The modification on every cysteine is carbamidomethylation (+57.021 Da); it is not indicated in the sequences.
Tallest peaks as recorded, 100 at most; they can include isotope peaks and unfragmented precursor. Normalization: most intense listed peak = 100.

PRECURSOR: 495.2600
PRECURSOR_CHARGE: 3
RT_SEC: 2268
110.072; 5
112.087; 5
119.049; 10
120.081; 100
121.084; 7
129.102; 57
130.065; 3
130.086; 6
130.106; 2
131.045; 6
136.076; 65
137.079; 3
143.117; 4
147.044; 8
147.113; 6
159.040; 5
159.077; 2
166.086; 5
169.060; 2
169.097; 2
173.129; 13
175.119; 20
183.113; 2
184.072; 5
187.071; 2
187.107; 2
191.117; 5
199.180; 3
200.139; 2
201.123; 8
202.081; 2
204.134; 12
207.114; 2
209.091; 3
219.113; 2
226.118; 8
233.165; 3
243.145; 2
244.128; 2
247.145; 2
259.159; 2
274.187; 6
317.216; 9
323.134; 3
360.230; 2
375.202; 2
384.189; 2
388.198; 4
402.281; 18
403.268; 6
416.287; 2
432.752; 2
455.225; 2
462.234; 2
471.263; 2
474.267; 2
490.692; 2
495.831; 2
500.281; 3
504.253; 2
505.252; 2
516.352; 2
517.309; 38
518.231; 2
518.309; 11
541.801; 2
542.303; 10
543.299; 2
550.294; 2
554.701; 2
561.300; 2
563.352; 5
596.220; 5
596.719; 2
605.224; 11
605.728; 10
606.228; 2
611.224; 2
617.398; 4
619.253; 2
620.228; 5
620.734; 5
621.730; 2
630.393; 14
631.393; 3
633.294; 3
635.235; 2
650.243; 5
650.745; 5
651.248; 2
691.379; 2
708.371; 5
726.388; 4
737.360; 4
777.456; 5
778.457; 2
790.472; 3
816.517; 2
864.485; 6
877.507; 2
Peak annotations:
120.081 → F immonium
517.309 → y4
175.119 → y1
402.281 → y3
630.393 → y5
518.309 → y4+i
121.084 → F immonium+i
274.187 → y2
131.045 → a1
864.485 → y7
777.456 → y6
112.087 → R-17 immonium
159.040 → b1
500.281 → y4-17
631.393 → y5+i
432.752 → y7^2
259.159 → y4^2
541.801 → y9^2
778.457 → y6+i
462.234 → int DKFA
ID: (+43.01)-N(+0.98)DKFASFIDKVR 0.50; (+43.01)-NDKFASFIDKVR at M+1 0.40
Deamidation and a 13C precursor both add about 1 Da.
Taxon: Homo sapiens | Measured neutral mass: 1482.758 Da

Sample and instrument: Taxon: Homo sapiens. MS/MS fragmentation: HCD.